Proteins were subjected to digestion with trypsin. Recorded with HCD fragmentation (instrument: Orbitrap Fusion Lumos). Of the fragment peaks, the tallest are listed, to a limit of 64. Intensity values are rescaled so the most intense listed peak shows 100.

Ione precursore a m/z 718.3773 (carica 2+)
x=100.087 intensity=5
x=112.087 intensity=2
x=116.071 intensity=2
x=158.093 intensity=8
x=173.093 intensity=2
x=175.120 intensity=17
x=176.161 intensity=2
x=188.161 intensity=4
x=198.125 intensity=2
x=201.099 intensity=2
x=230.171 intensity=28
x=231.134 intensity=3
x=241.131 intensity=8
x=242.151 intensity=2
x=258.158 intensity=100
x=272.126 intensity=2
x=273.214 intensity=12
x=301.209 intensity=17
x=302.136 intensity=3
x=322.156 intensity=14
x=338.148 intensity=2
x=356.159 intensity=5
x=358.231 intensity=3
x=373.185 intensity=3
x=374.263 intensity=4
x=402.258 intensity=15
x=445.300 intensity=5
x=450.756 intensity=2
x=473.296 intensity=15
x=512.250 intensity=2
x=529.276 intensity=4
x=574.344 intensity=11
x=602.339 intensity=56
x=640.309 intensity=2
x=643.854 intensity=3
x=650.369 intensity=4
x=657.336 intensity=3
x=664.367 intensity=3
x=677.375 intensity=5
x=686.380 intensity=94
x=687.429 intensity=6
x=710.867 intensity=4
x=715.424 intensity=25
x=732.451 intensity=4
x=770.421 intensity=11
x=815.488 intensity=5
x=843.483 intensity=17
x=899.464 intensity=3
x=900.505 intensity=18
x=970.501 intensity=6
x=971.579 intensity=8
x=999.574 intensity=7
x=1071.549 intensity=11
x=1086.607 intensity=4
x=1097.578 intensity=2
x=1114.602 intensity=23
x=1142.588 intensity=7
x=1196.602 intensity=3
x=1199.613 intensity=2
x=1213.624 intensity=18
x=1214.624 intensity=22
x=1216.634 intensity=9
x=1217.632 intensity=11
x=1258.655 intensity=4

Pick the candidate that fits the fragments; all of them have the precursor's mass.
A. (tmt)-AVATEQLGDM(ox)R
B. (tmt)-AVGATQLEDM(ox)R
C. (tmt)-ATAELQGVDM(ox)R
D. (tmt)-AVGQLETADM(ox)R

Final answer: C, (tmt)-ATAELQGVDM(ox)R. Match counts for b and y ions: 5 for A, 5 for B, 11 for C and 5 for D.

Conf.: confident, 99%
Peak annotations: imm(R-NH3) = 112.09, y1-NH3 = 158.09, y1 = 175.12, cleaved tag = 230.17, y2-CH4SO = 258.16, int(GVD) = 272.13, a1 = 273.21, b1 = 301.21, int(TAE) = 302.14, y2 = 322.16, y3-CH4SO = 373.19, a2 = 374.26, b2 = 402.26, a3 = 445.30, b3 = 473.30, y5-CH4SO = 529.28, a4 = 574.34, b4 = 602.34, y6-CH4SO = 657.34, precursor-CH4SO(2+) = 686.38, a5 = 687.43, b5 = 715.42, y7-CH4SO = 770.42, a6 = 815.49, b6 = 843.48, y8-CH4SO = 899.46, b7 = 900.51, y9-CH4SO = 970.50, a8 = 971.58, b8 = 999.57, y10-CH4SO = 1071.55, a9 = 1086.61, b9-NH3 = 1097.58, b9 = 1114.60